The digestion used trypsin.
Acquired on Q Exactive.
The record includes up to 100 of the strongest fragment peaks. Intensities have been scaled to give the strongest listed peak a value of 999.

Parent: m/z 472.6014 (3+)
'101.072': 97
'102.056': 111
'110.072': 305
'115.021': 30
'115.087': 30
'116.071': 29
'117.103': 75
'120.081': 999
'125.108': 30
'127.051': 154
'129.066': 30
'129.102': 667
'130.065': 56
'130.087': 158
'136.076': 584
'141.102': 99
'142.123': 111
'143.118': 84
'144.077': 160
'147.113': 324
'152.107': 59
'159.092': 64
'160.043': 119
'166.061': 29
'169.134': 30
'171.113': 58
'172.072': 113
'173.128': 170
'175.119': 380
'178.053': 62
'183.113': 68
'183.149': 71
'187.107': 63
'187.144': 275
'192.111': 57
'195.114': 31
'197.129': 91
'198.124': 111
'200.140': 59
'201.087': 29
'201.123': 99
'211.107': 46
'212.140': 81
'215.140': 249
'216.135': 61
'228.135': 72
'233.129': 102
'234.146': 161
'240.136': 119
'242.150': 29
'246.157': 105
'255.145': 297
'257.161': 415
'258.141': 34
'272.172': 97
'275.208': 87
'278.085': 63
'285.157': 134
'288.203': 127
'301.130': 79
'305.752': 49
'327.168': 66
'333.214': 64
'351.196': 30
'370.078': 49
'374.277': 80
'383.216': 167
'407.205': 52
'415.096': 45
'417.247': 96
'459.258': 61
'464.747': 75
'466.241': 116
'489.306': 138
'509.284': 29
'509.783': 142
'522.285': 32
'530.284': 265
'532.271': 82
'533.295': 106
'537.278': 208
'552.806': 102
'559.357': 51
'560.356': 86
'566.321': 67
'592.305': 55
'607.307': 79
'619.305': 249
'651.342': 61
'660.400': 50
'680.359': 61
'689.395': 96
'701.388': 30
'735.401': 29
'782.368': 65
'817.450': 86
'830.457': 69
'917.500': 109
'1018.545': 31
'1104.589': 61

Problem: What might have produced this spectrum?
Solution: [Carbamidomethyl]-NILTSNNIDVKK (prob. 0.85)

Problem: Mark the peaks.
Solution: 129.102 y1-H2O | 130.087 y1-NH3 | 144.077 a1 | 147.113 y1 | 172.072 b1 | 257.161 a2 | 275.208 y2 | 285.157 b2 | 374.277 y3 | 459.258 y8++ | 489.306 y4 | 509.783 y9++ | 566.321 y10++ | 830.457 y7 | 917.500 y8 | 1018.545 y9

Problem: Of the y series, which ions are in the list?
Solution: y1, y2, y3, y4, y7, y8, y9 and y10.

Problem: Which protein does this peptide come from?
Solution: Apolipoprotein D (APOD, P05090), residues 165 to 176.